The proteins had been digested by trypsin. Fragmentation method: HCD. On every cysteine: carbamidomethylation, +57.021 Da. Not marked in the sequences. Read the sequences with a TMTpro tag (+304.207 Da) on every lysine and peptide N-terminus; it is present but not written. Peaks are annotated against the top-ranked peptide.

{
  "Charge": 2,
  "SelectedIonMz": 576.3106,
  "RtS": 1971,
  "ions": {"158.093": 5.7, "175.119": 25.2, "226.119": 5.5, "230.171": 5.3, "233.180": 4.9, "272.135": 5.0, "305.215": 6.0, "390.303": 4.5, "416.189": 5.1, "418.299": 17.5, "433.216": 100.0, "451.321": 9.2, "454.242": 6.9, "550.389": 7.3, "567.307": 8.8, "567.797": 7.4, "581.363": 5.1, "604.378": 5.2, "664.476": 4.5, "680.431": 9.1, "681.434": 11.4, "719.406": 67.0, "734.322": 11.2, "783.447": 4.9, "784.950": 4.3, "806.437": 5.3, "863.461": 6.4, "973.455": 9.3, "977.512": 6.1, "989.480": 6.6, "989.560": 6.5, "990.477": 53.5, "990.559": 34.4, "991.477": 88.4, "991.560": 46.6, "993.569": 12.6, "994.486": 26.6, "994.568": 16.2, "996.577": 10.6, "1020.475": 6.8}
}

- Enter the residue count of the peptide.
  Length: 7 residues.

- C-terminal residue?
  R, arginine.

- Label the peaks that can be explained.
  * 175.119 = y1 +R
* 433.216 = y4 +SGN
* 734.322 = y6 +WD
* 418.299 = b1 +L
* 604.378 = b2 +W
* 719.406 = b3 +D
* 806.437 = b4 +S
* 863.461 = b5 +G
* 158.093 = y1-NH3
* 272.135 = y2-NH3
* 416.189 = y4-NH3
* 390.303 = a1
* 567.307 = precursor-H2O 2+
* 567.797 = precursor-NH3 2+
* 305.215 = tag ion

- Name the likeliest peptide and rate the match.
  LWDSGNR
Reliability: confident

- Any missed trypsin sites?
  Zero missed sites.

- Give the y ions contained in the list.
  y1, y4 and y6.

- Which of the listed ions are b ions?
  b1, b2, b3, b4 and b5.

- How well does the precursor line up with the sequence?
  theoretical_mz=576.3101; error=+0.9 ppm.